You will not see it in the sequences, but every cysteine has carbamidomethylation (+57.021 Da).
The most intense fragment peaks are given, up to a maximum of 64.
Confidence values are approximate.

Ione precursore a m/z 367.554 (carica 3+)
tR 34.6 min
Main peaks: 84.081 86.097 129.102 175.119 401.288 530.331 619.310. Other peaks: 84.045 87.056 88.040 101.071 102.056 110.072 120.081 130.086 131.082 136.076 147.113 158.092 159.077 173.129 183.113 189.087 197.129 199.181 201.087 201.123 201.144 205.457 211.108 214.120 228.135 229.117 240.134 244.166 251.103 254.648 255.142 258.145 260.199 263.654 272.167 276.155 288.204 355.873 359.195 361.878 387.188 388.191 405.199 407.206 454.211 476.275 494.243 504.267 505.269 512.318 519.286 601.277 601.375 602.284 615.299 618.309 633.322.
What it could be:
1. KKNEAELLR 99%
Modifications: none
Elemental formula: C47H85N15O15
Calculated mass: 1099.6350 Da
Share of listed intensity explained: 51%
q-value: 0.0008
Protein: Leucine zipper putative tumor suppressor 1 (LZTS1, Q9Y250)
Location: 457-465
Species: Homo sapiens
Identified fragments:
imm E-H2O	84.05
imm K-NH3	84.08
imm L/I	86.10
imm N	87.06
imm E	102.06
b2++	129.10
y1-NH3	158.09
y1	175.12
y2	288.20
precursor-NH3+++	361.88
y3	401.29
y4-H2O	512.32
y4	530.33

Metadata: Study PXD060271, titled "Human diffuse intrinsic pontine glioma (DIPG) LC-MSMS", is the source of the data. The origin of the sample is Homo sapiens. The protease used was trypsin. The instrument in this experiment was Q Exactive HF; ions were fragmented by HCD.